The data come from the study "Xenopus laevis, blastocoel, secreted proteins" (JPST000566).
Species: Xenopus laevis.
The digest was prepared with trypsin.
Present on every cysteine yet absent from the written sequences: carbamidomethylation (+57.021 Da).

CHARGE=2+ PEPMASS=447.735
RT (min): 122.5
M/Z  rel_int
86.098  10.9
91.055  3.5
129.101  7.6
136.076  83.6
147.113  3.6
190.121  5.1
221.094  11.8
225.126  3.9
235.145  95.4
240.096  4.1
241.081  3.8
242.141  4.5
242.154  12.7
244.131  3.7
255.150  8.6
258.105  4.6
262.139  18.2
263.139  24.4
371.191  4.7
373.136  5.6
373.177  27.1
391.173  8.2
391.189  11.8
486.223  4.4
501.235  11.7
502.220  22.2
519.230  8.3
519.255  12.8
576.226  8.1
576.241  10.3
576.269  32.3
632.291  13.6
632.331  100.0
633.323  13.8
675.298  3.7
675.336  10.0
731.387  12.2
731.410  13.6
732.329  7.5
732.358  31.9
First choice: YVIQEDK - confident, 99%
PTMs: none
Formula: C40H63N9O14
Calculated monoisotopic mass: 893.4494 Da
Bonds covered: 6 of 6
Observed mass: 893.455 Da
Order not fixed by the main ion series: none
Peak identities: [(147.113, "y1+"), (262.139, "y2+"), (391.189, "y3+"), (519.230, "y4+"), (632.331, "y5+"), (731.387, "y6+"), (263.139, "b2+"), (633.323, "b5+"), (129.101, "y1-H2O+"), (244.131, "y2-H2O+"), (373.177, "y3-H2O+"), (501.235, "y4-H2O+"), (502.220, "y4-NH3+"), (235.145, "a2+"), (240.096, "QE-H2O internal"), (242.154, "IQ internal"), (258.105, "QE internal"), (371.191, "IQE internal"), (373.136, "QED internal"), (486.223, "IQED internal"), (86.098, "immonium L/I"), (136.076, "immonium Y")]